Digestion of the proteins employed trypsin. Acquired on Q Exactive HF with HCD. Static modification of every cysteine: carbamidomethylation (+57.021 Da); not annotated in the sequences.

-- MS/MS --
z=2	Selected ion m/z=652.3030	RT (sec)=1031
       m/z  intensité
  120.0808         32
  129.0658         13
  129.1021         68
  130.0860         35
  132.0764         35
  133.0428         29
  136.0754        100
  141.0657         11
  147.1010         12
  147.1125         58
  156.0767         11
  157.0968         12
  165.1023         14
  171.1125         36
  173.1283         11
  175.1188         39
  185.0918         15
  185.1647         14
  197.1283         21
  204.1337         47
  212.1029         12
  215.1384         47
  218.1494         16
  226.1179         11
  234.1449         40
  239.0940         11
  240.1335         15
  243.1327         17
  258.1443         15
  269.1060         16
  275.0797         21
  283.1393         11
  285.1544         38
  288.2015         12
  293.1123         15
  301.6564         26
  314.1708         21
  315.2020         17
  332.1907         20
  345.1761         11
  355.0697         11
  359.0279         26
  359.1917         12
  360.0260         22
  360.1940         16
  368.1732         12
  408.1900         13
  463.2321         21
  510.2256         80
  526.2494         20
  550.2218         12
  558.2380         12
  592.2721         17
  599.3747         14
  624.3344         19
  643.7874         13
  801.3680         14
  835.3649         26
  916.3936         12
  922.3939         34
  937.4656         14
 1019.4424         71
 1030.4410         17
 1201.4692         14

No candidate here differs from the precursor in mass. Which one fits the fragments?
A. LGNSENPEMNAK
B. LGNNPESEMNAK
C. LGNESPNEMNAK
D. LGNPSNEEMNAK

Choice D, LGNPSNEEMNAK. b and y ions with a match: 9 for A, 9 for B, 9 for C and 11 for D.

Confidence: 0.99
Assignments:
- 129.10: y1-H2O
- 130.09: y1-NH3
- 147.11: y1
- 171.11: b2
- 218.15: y2
- 285.15: b3
- 332.19: y3
- 463.23: y4
- 510.23: y9(2+)
- 558.24: y10-H2O(2+)
- 592.27: y5
- 643.79: precursor-NH3(2+)
- 835.36: y7
- 922.39: y8
- 1019.44: y9